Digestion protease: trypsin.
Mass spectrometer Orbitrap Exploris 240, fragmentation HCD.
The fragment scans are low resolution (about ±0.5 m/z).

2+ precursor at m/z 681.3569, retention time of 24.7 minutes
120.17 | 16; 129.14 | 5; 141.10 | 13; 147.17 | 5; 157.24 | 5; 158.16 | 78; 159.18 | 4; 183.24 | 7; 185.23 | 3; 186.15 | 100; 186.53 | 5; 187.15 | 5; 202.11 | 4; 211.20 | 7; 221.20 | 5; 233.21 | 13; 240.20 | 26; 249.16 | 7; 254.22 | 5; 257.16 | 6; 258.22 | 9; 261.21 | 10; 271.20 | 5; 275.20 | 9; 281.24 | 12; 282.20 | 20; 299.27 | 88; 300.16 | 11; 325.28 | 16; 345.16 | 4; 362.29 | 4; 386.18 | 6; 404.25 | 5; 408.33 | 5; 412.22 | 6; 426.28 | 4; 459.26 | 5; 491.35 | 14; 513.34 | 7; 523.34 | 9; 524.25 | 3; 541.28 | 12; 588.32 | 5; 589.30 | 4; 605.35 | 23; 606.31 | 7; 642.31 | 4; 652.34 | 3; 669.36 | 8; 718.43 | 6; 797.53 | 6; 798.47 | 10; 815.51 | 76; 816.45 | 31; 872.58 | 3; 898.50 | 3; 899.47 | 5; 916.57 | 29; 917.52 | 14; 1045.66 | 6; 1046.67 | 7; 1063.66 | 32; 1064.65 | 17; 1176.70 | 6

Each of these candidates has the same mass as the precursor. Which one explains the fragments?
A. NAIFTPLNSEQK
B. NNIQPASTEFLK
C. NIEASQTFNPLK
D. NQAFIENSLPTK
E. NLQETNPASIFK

A, that is, NAIFTPLNSEQK.

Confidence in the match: almost certain
Annotated peaks: Imm-F (120.17) | y1-H2O (129.14) | y1 (147.17) | a2 (158.16) | b2 (186.15) | y2-H2O (257.16) | y2-NH3 (258.22) | a3 (271.20) | y2 (275.20) | b3-H2O (281.24) | b3-NH3 (282.20) | b3 (299.27) | y3 (404.25) | y7 2+ (408.33) | y4 (491.35) | y9-H2O 2+ (523.34) | y5-NH3 (588.32) | y5 (605.35) | y5 M+1 (606.31) | y6 (718.43) | y7-H2O (797.53) | y7-NH3 (798.47) | y7 (815.51) | y7 M+1 (816.45) | y8-H2O (898.50) | y8-NH3 (899.47) | y8 (916.57) | y8 M+1 (917.52) | y9-H2O (1045.66) | y9-NH3 (1046.67) | y9 (1063.66) | y9 M+1 (1064.65) | y10 (1176.70)